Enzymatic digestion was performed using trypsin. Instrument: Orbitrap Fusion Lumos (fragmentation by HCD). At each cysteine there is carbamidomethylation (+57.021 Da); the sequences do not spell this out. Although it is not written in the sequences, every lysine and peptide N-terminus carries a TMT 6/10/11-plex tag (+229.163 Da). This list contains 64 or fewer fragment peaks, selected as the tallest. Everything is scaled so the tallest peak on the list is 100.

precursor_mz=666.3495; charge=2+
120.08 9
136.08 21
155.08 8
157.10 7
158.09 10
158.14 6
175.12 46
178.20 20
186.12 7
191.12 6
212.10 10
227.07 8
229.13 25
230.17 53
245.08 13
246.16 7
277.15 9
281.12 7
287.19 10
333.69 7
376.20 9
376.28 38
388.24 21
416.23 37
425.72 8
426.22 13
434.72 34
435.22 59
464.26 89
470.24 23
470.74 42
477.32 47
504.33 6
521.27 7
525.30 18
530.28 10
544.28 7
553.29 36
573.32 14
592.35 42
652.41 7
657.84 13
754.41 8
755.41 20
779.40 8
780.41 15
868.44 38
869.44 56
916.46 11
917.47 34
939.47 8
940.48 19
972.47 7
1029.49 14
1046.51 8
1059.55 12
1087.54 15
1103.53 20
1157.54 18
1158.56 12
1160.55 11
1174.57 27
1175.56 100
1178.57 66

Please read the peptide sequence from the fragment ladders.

Precursor m/z 666.3495 at 2+ works out to 1330.684 Da neutral mass.

The y-ion series, read from the C-terminus, with a start of 19.018 (water plus a proton):
y1 175.12: +156.10 = R
y2 246.16: +71.04 = A
y4 464.26: +218.10 = perhaps A + F (order unknown)
y(n) 779.40: +315.14 = perhaps E + W (order unknown)
y(n) 916.46: +137.06 = H
How far from the last y ion to MH+? 415.23 = perhaps W, or A + D, or E + G, after taking off the terminal +229.16 (order unknown)

b series, N-terminal end first, starting from the mass of a proton (1.007):
b1 287.19: +286.18 = G with the terminal +229.16
b2 416.23: +129.04 = E
b3 553.29: +137.06 = H
b(n) 868.44: +315.15 = a stretch of undetermined residues
b(n) 939.47: +71.03 = A
Spacing between the final b ion and MH+ minus water: 374.21 = a stretch of undetermined residues

Joining the ladders at b 939.47 and y 246.16: 147.07 = F

The steps fix GEH{315.15}AFAR, where a mass stands for residues that they leave open.

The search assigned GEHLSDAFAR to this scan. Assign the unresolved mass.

LSD accounts for the 315.15 gap (calc. 315.143).
The peptide's calculated mass is 1330.683 Da.

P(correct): 0.99
Explained peaks: y(1) at 175.12, y(2) at 246.16, y(4) at 464.26, y(7) at 779.40, y(8) at 916.46, b(1) at 287.19, b(2) at 416.23, b(3) at 553.29, b(6) at 868.44, b(6)²⁺ at 434.72, b(7) at 939.47, b(7)²⁺ at 470.24, y(1)-NH3 at 158.09, y(2)-NH3 at 229.13, y(3)-NH3 at 376.20, b(6)-H2O²⁺ at 425.72, a(2) at 388.24, a(3) at 525.30, immonium F at 120.08, whole tag at 230.17